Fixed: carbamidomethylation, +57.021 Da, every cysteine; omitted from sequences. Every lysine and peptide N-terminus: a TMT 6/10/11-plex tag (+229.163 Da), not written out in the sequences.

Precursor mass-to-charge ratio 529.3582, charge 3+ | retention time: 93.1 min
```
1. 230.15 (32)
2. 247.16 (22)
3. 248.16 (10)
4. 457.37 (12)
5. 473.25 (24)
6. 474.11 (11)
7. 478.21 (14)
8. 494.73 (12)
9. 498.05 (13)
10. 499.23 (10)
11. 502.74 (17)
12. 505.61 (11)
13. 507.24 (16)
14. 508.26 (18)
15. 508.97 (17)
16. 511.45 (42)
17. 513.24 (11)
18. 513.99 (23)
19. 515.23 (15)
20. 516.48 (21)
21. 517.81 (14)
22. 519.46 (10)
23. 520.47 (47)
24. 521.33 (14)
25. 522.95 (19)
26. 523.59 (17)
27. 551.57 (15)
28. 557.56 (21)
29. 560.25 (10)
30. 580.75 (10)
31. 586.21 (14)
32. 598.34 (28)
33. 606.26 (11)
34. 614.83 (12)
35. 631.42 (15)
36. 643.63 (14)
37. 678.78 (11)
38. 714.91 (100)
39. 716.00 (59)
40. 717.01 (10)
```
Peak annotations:
* 473.25 = y2
* 560.25 = y3
* 631.42 = y4
* 494.73 = y5^2
* 551.57 = y6^2
* 643.63 = y8^2
* 598.34 = b4
* 478.21 = b5^2
* 513.99 = b6^2
* 557.56 = b7^2
* 457.37 = a3
* 523.59 = p-H2O^3
Candidate: AALLKASPK
ID confidence: 0.99
Modifications: only the fixed ones
Monoisotopic mass: 1585.0535 Da
Intensity explained: 26%
Protein match: Large ribosomal subunit protein eL14 (RPL14, P50914)
Location: 133-141
Species: Homo sapiens
Neutral mass: 1585.053 Da
Residues the ladder does not order: A2-L3, P8-K9

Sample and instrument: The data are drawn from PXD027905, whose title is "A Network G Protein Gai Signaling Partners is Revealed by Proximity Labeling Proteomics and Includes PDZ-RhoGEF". Taxonomy: Homo sapiens. The study used BioID2 proximity labeling in intact cells to find proteins that selectively interact with the GTP-bound (active) form of Gαi1. Biotinylated proteins from cells expressing BioID2-tagged Gαi1 constructs, including a constitutively active mutant, were compared by TMT 10-plex quantitative proteomics. All conditions are multiplexed in one pooled, fractionated sample. Protease: trypsin. Fragment spectra were generated by CID and measured on Orbitrap Fusion. Low-resolution MS/MS; allow 0.5 m/z on fragment masses.